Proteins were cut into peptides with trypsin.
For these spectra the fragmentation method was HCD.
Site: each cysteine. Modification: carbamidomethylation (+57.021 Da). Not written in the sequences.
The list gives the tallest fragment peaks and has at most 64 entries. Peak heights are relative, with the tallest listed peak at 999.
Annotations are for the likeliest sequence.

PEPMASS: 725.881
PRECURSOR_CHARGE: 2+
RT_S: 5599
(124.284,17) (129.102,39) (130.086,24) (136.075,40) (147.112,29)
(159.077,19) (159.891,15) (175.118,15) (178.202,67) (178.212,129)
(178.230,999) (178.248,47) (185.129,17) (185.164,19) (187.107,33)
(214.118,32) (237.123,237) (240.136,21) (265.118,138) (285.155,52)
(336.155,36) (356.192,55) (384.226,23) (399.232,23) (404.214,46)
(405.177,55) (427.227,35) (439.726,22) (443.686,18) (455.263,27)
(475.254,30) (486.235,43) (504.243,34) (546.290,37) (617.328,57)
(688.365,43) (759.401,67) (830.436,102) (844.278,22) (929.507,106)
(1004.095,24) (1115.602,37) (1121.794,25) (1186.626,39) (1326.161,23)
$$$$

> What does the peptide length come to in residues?
Length: 16 residues.

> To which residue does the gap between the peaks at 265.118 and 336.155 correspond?
For a gap of 71.037, the match is alanine (A), with residue mass 71.037.

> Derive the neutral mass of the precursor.
From (m/z − 1.00728) × 2 we get 1449.747 Da.

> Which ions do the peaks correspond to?
147.112 (y(1)+), 404.214 (y(4)+), 475.254 (y(5)+), 546.290 (y(6)+), 617.328 (y(7)+), 688.365 (y(8)+), 759.401 (y(9)+), 830.436 (y(10)+), 929.507 (y(11)+), 1115.602 (y(13)+), 1186.626 (y(14)+), 265.118 (b(2)+), 336.155 (b(3)+), 129.102 (y(1)-H2O+), 130.086 (y(1)-NH3+), 405.177 (b(4)-H2O+), 504.243 (b(5)-H2O+), 237.123 (a(2)+), 214.118 (AAA internal), 285.155 (AAAA internal), 136.075 (imm Y)

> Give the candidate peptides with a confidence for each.
TYASVVAAAAAAAADK [99%]